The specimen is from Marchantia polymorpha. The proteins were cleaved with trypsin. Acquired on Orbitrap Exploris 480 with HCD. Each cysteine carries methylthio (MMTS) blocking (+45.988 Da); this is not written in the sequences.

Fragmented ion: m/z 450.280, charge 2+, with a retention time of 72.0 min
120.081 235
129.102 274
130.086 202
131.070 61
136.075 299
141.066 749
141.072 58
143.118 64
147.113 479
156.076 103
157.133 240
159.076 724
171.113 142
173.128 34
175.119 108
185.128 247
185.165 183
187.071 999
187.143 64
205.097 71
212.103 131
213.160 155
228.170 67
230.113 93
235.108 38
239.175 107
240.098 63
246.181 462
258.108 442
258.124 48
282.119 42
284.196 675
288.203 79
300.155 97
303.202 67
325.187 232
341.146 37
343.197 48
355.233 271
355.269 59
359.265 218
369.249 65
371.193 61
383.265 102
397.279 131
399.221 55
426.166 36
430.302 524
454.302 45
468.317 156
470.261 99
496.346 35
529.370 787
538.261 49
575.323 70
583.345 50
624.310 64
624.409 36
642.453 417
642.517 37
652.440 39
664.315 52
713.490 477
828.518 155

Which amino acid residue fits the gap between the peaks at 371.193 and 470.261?
A residue mass of 99.068, that of valine (V), matches the observed gap of 99.068.

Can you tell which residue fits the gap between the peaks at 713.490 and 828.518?
Taking the difference yields 115.028, in agreement with aspartate (D), residue mass 115.027.

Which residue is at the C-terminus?
K, that is, lysine.

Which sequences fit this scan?
ADALVALVK
Chance of being right: 99%

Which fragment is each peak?
129.102 [y1-H2O], 130.086 [y1-NH3], 143.118 [internal VA-CO], 147.113 [y1], 157.133 [internal AL-CO], 159.076 [a2], 171.113 [internal VA], 185.128 [internal AL], 185.165 [internal LV-CO], 187.071 [b2], 213.160 [internal LV], 228.170 [y2-H2O], 230.113 [a3], 240.098 [b3-H2O], 246.181 [y2], 258.108 [b3], 284.196 [internal ALV], 300.155 [internal DAL], 343.197 [a4], 355.233 [internal ALVA], 359.265 [y3], 371.193 [b4], 383.265 [internal VALV], 397.279 [internal LVAL], 399.221 [internal DALV], 430.302 [y4], 470.261 [b5], 529.370 [y5], 642.453 [y6], 713.490 [y7], 828.518 [y8]

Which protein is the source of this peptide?
DNA-binding protein BIN4 (Mp_5g12000, A0AAF6BHG7), residues 249 to 257; it is shared, with other genes numbering 1.

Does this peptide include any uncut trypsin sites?
None present.

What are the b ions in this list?
b2, b3, b4 and b5.